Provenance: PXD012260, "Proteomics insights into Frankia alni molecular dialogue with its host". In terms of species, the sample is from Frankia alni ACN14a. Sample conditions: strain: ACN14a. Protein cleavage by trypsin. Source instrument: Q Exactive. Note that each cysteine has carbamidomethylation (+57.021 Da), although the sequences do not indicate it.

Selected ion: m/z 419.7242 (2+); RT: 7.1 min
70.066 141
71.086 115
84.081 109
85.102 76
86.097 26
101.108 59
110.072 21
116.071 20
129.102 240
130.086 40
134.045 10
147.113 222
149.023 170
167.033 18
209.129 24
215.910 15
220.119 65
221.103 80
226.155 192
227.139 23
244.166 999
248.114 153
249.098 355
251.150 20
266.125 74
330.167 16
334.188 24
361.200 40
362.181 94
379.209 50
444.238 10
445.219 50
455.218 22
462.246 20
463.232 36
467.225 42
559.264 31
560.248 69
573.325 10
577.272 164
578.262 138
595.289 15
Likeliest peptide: QHLTDPK, probability 99%
Modifications: none | Calculated mass: 837.4345 Da | Precursor mass error: -0.7 ppm | Matched intensity: 80% | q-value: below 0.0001 | Measured neutral mass: 837.434 Da | Residues the ladder does not order: Q1-H2, T4-D5
Ions assigned: 70.066 (P immonium); 84.081 (K-NH3 immonium); 86.097 (L/I immonium); 101.108 (K immonium); 110.072 (H immonium); 129.102 (y1-H2O+); 130.086 (y1-NH3+); 147.113 (y1+); 226.155 (y2-H2O+); 227.139 (y2-NH3+); 244.166 (y2+); 248.114 (b2-H2O+); 249.098 (b2-NH3+); 251.150 (int. HL); 266.125 (b2+); 330.167 (int. LTD); 361.200 (b3-H2O+); 362.181 (b3-NH3+); 379.209 (b3+); 462.246 (b4-H2O+); 463.232 (b4-NH3+); 467.225 (int. HLTD); 573.325 (y5+); 577.272 (b5-H2O+); 578.262 (b5-NH3+); 595.289 (b5+)